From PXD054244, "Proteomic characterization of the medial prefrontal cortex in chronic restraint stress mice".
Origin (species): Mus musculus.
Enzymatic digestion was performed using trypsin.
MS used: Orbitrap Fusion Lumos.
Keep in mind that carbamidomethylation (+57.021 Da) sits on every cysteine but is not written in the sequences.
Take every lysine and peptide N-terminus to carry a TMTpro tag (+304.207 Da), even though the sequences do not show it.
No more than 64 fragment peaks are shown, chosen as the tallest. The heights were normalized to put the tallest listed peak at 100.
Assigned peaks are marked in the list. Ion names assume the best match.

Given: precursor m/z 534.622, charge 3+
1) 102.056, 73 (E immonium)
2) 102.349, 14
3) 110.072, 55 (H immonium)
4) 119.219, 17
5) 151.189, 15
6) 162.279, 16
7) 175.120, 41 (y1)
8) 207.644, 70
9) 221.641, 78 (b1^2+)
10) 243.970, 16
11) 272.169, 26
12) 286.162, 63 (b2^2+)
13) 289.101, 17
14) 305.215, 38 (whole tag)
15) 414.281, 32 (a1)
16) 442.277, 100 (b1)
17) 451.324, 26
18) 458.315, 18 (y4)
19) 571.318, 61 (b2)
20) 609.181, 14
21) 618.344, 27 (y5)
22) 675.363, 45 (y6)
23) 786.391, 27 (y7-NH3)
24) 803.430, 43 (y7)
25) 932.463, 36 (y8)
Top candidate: HEVEQGCAVLR (99%)
Modifications: only the fixed ones
Elemental formula: C61[13C]7H113N19[15N]2O21S
Monoisotopic mass: 1600.8316 Da
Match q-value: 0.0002
Protein: Talin rod domain-containing protein 1 (Tlnrd1, Q9ERE8)
Position in protein: 158-168
Precursor neutral mass: 1600.844 Da
Order not fixed by the main ion series: A8-L10